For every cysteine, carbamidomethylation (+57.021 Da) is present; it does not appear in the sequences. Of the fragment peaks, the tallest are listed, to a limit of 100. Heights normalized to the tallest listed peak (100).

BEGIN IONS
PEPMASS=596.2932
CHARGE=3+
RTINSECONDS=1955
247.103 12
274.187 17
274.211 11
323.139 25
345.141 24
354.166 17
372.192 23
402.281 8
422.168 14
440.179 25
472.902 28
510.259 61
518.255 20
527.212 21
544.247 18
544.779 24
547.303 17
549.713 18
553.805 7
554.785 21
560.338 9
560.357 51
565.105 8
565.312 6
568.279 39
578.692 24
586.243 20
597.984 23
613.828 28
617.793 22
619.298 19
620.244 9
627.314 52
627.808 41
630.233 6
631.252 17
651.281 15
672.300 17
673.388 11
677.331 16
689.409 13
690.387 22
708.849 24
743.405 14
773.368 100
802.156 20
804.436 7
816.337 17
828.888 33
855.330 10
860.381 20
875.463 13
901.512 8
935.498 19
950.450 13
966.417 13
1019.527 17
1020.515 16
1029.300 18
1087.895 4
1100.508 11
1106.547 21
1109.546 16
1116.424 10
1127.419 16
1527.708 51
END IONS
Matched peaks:
mz,ion
274.187,y2+ +VR
402.281,y3+ +K
560.357,y5+ +TG
689.409,y6+ +E
1019.527,y9+ +SEN
510.259,y9++
1106.547,y10+ +S
627.314,y11++ +F
708.849,y12++ +Y
472.902,y12+++
773.368,y13++ +E
544.779,y10-H2O++
1527.708,y13-H2O+
828.888,y14-NH3++
354.166,b3-NH3+
966.417,b8-H2O+
345.141,int NET
Peptide matches:
  LQEYFSSENETGKVR (prob. 0.99)
Modified residues: none
Chemical formula: C77H119N21O28
Error: +2.5 ppm
Bond coverage: 9 of 14
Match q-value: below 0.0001
Observed mass: 1785.858 Da

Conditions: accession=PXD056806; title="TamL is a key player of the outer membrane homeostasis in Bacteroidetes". The sample was taken from Flavobacterium johnsoniae. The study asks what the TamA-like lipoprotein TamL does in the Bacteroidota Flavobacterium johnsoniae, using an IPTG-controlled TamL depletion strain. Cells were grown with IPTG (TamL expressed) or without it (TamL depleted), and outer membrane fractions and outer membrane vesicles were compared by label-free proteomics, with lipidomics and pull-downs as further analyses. The sample: medium: CYE medium. The protein sample was treated with trypsin for digestion. What were the spectra measured on? timsTOF Pro.